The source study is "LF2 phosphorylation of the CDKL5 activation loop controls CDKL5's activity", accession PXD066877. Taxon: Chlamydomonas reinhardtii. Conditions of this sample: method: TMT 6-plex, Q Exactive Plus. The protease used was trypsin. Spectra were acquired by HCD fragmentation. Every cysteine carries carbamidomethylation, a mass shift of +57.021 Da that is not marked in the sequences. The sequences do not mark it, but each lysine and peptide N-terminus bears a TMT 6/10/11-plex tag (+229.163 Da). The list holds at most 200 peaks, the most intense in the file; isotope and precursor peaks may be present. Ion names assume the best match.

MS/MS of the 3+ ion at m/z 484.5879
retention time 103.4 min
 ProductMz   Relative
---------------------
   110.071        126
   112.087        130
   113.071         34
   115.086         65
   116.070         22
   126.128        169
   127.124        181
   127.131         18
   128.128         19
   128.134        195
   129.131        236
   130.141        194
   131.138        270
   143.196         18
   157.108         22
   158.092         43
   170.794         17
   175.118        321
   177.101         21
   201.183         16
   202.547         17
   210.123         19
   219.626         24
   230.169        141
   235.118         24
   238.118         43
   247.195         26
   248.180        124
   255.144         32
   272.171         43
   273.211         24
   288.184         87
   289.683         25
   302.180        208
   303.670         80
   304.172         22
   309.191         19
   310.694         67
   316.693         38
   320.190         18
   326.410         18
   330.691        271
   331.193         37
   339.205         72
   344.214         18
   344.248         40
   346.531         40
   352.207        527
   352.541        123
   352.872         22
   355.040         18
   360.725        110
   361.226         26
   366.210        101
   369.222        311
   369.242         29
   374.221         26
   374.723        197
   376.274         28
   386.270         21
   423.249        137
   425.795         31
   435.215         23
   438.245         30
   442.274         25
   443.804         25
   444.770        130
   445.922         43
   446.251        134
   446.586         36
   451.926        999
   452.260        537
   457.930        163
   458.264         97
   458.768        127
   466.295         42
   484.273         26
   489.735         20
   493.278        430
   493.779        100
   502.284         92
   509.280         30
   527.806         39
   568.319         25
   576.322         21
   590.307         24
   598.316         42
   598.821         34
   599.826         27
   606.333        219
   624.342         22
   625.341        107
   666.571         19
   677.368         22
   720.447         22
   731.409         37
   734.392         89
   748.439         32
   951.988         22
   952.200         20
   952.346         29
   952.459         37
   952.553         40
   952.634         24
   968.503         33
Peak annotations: 175.118 -> y1 | 272.171 -> y2 | 369.222 -> y3 | 386.270 -> b1 | 310.694 -> b3++ | 339.205 -> b4++ | 748.439 -> b5 | 374.723 -> b5++ | 423.249 -> b6++ | 458.768 -> b7++ | 157.108 -> y1-H2O | 158.092 -> y1-NH3 | 255.144 -> y2-NH3 | 438.245 -> y4-H3PO4 | 219.626 -> y4-H3PO4++ | 509.280 -> y5-H3PO4 | 606.333 -> y6-H3PO4 | 303.670 -> y6-H3PO4++ | 677.368 -> y7-H3PO4 | 734.392 -> y8-H3PO4 | 968.503 -> y10-H3PO4 | 466.295 -> b2-NH3 | 302.180 -> b3-NH3++ | 330.691 -> b4-NH3++ | 731.409 -> b5-NH3 | 366.210 -> b5-NH3++ | 493.278 -> b8-H3PO4++ | 720.447 -> a5 | 451.926 -> prec-H3PO4+++ | 235.118 -> internal PH | 110.071 -> H immonium | 112.087 -> R-NH3 immonium | 230.169 -> cleaved tag | 126.128 -> reporter ion | 127.124 -> reporter ion | 127.131 -> reporter ion | 128.128 -> reporter ion | 128.134 -> reporter ion | 129.131 -> reporter ion | 130.141 -> reporter ion | 131.138 -> reporter ion | 304.172 -> y6-H3PO4++ iso1 | 331.193 -> b4-NH3++ iso1 | 452.260 -> prec-H3PO4+++ iso1 | 493.779 -> b8-H3PO4++ iso1
Peptide call: RPHGAPAS(+79.97)PPR, 99%
Chemical formula: C57[13C]4H100N20[15N]O18P; Error: +1.5 ppm; Backbone bonds with an ion: 9 of 10; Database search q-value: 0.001; Protein: Uncharacterized protein (CHLRE_12g496250v5, A0A2K3D3K0); Position in protein: 406-416; Observed mass: 1450.742 Da